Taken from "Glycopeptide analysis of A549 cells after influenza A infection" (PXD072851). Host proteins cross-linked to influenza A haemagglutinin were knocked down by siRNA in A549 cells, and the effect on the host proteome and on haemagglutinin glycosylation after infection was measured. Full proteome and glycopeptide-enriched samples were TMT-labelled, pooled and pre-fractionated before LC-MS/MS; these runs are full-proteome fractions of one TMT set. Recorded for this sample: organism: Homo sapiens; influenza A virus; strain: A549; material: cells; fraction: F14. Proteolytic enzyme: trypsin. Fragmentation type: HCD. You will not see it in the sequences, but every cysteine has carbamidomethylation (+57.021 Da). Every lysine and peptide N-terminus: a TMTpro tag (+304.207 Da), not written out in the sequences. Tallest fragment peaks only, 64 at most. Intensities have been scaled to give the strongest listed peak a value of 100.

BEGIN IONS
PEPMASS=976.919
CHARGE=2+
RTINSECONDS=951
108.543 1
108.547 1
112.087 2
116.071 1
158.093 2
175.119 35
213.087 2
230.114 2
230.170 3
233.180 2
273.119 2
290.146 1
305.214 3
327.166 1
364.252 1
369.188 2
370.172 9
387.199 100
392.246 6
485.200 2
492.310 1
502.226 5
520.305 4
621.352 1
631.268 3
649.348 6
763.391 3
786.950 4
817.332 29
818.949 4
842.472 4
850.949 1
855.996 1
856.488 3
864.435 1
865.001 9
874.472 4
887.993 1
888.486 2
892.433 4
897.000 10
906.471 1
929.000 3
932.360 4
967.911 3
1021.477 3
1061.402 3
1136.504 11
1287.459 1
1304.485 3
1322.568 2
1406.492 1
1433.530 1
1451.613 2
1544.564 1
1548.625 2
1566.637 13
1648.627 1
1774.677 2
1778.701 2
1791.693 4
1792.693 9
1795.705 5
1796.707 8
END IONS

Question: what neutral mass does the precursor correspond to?
Using (m/z − 1.00728) × 2, the mass is 1951.823 Da.

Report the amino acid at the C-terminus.
Residue: arginine (R).

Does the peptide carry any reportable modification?
Negative.

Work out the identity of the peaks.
{"y1": 175.119, "y2": 290.146, "y3": 387.199, "y4": 502.226, "y5": 631.268, "y7": 817.332, "y8": 932.360, "y9": 1061.402, "y11": 1304.485, "y12": 1433.530, "b1": 392.246, "b2": 520.305, "b3": 649.348, "b4": 763.391, "b5": 892.433, "b6": 1021.477, "b7": 1136.504, "b9": 1322.568, "b10": 1451.613, "b11": 1566.637, "b13": 1778.701, "y1-17": 158.093, "y2-17": 273.119, "y3-18": 369.188, "y3-17": 370.172, "y4-17": 485.200, "y11-17": 1287.459, "y13-17": 1544.564, "b11-18": 1548.625, "a1": 364.252, "a2": 492.310, "a3": 621.352, "a5": 864.435, "parent-18^2": 967.911, "internal DP": 213.087, "R-17 immonium": 112.087, "cleaved tag": 305.214}

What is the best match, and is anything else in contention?
SQENEEDGEEDPDR
Conf.: 99%
Other contenders: none found

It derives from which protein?
Presenilin-2 (PSEN2, P49810, Homo sapiens), residues 49 to 62.

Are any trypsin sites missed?
The peptide contains none.

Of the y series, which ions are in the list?
y1, y2, y3, y4, y5, y7, y8, y9, y11 and y12.